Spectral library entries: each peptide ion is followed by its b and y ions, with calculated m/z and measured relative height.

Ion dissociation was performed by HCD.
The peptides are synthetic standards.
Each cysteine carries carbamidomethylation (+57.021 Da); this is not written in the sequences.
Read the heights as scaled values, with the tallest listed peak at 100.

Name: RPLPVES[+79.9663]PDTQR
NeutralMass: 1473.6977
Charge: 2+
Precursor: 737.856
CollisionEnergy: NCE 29
data:
- mz: 175.119
  intensity: 12
  label: "y(1)"
- mz: 254.161
  intensity: 26
  label: "b(2)"
- mz: 303.178
  intensity: 8
  label: "y(2)"
- mz: 367.245
  intensity: 13
  label: "b(3)"
- mz: 404.225
  intensity: 55
  label: "y(3)"
- mz: 563.366
  intensity: 6
  label: "b(5)"
- mz: 616.305
  intensity: 100
  label: "y(5)"
- mz: 692.409
  intensity: 17
  label: "b(6)"
- mz: 783.303
  intensity: 6
  label: "y(6)"
- mz: 859.407
  intensity: 3
  label: "b(7)"
- mz: 1071.487
  intensity: 18
  label: "b(9)"
- mz: 1108.467
  intensity: 10
  label: "y(9)"
- mz: 1221.551
  intensity: 13
  label: "y(10)"
- mz: 1318.604
  intensity: 5
  label: "y(11)"

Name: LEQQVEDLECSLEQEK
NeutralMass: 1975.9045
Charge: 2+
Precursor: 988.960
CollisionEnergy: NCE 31
data:
- mz: 243.134
  intensity: 60
  label: "b(2)"
- mz: 276.155
  intensity: 11
  label: "y(2)"
- mz: 371.193
  intensity: 63
  label: "b(3)"
- mz: 404.214
  intensity: 39
  label: "y(3)"
- mz: 499.251
  intensity: 62
  label: "b(4)"
- mz: 533.257
  intensity: 49
  label: "y(4)"
- mz: 598.320
  intensity: 35
  label: "b(5)"
- mz: 646.341
  intensity: 25
  label: "y(5)"
- mz: 733.373
  intensity: 35
  label: "y(6)"
- mz: 893.403
  intensity: 82
  label: "y(7)"
- mz: 1022.446
  intensity: 92
  label: "y(8)"
- mz: 1135.530
  intensity: 53
  label: "y(9)"
- mz: 1250.557
  intensity: 79
  label: "y(10)"
- mz: 1379.599
  intensity: 100
  label: "y(11)"
- mz: 1478.668
  intensity: 51
  label: "y(12)"

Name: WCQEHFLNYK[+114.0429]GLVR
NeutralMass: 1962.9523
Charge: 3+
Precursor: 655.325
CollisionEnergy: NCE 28
data:
- mz: 175.119
  intensity: 17
  label: "y(1)"
- mz: 274.187
  intensity: 9
  label: "y(2)"
- mz: 343.719
  intensity: 7
  label: "y(5)²⁺"
- mz: 347.117
  intensity: 12
  label: "b(2)"
- mz: 371.142
  intensity: 5
  label: "b(5)²⁺"
- mz: 387.271
  intensity: 7
  label: "y(3)"
- mz: 425.251
  intensity: 25
  label: "y(6)²⁺"
- mz: 444.293
  intensity: 100
  label: "y(4)"
- mz: 444.677
  intensity: 10
  label: "b(6)²⁺"
- mz: 482.272
  intensity: 10
  label: "y(7)²⁺"
- mz: 501.219
  intensity: 5
  label: "b(7)²⁺"
- mz: 538.814
  intensity: 3
  label: "y(8)²⁺"
- mz: 558.240
  intensity: 5
  label: "b(8)²⁺"
- mz: 604.218
  intensity: 4
  label: "b(4)"
- mz: 680.878
  intensity: 19
  label: "y(10)²⁺"
- mz: 686.431
  intensity: 44
  label: "y(5)"
- mz: 741.277
  intensity: 10
  label: "b(5)"
- mz: 745.399
  intensity: 8
  label: "y(11)²⁺"
- mz: 760.841
  intensity: 5
  label: "b(10)²⁺"
- mz: 809.428
  intensity: 35
  label: "y(12)²⁺"
- mz: 849.494
  intensity: 28
  label: "y(6)"
- mz: 888.346
  intensity: 6
  label: "b(6)"
- mz: 889.444
  intensity: 78
  label: "y(13)²⁺"
- mz: 895.428
  intensity: 4
  label: "b(13)²⁺"
- mz: 963.537
  intensity: 40
  label: "y(7)"
- mz: 1001.430
  intensity: 9
  label: "b(7)"
- mz: 1076.621
  intensity: 17
  label: "y(8)"
- mz: 1115.473
  intensity: 8
  label: "b(8)"
- mz: 1223.690
  intensity: 10
  label: "y(9)"
- mz: 1278.536
  intensity: 10
  label: "b(9)"

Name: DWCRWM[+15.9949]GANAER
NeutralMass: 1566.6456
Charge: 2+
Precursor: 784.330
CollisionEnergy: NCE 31
data:
- mz: 175.119
  intensity: 57
  label: "y(1)"
- mz: 302.114
  intensity: 10
  label: "b(2)"
- mz: 304.162
  intensity: 3
  label: "y(2)"
- mz: 375.199
  intensity: 3
  label: "y(3)"
- mz: 462.144
  intensity: 5
  label: "b(3)"
- mz: 489.242
  intensity: 5
  label: "y(4)"
- mz: 560.279
  intensity: 3
  label: "y(5)"
- mz: 597.234
  intensity: 3
  label: "b(9)²⁺"
- mz: 617.300
  intensity: 22
  label: "y(6)"
- mz: 618.245
  intensity: 12
  label: "b(4)"
- mz: 632.753
  intensity: 2
  label: "b(10)²⁺"
- mz: 633.777
  intensity: 3
  label: "y(10)²⁺"
- mz: 726.817
  intensity: 100
  label: "y(11)²⁺"
- mz: 764.336
  intensity: 7
  label: "y(7)"
- mz: 804.325
  intensity: 5
  label: "b(5)"
- mz: 950.415
  intensity: 12
  label: "y(8)"
- mz: 1079.419
  intensity: 3
  label: "b(8)"
- mz: 1193.462
  intensity: 3
  label: "b(9)"
- mz: 1264.499
  intensity: 2
  label: "b(10)"
- mz: 1393.541
  intensity: 8
  label: "b(11)"

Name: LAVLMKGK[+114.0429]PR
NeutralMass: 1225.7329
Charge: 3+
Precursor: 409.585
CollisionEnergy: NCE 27
data:
- mz: 175.119
  intensity: 1
  label: "y(1)"
- mz: 185.128
  intensity: 32
  label: "b(2)"
- mz: 272.172
  intensity: 9
  label: "y(2)"
- mz: 284.197
  intensity: 14
  label: "b(3)"
- mz: 350.217
  intensity: 23
  label: "y(5)²⁺"
- mz: 415.737
  intensity: 50
  label: "y(6)²⁺"
- mz: 472.279
  intensity: 66
  label: "y(7)²⁺"
- mz: 514.310
  intensity: 4
  label: "y(3)"
- mz: 521.813
  intensity: 100
  label: "y(8)²⁺"
- mz: 557.332
  intensity: 86
  label: "y(9)²⁺"
- mz: 571.331
  intensity: 57
  label: "y(4)"
- mz: 699.426
  intensity: 33
  label: "y(5)"
- mz: 830.466
  intensity: 27
  label: "y(6)"
- mz: 943.551
  intensity: 5
  label: "y(7)"

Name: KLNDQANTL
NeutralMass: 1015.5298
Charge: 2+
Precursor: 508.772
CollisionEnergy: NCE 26
data:
- mz: 132.102
  intensity: 45
  label: "y(1)"
- mz: 233.150
  intensity: 75
  label: "y(2)"
- mz: 242.186
  intensity: 9
  label: "b(2)"
- mz: 300.161
  intensity: 4
  label: "b(5)²⁺"
- mz: 335.680
  intensity: 9
  label: "b(6)²⁺"
- mz: 347.193
  intensity: 6
  label: "y(3)"
- mz: 356.229
  intensity: 13
  label: "b(3)"
- mz: 392.701
  intensity: 11
  label: "b(7)²⁺"
- mz: 443.225
  intensity: 100
  label: "b(8)²⁺"
- mz: 471.256
  intensity: 20
  label: "b(4)"
- mz: 546.288
  intensity: 1
  label: "y(5)"
- mz: 599.315
  intensity: 26
  label: "b(5)"
- mz: 661.315
  intensity: 2
  label: "y(6)"
- mz: 670.352
  intensity: 59
  label: "b(6)"
- mz: 784.395
  intensity: 93
  label: "b(7)"
- mz: 885.442
  intensity: 60
  label: "b(8)"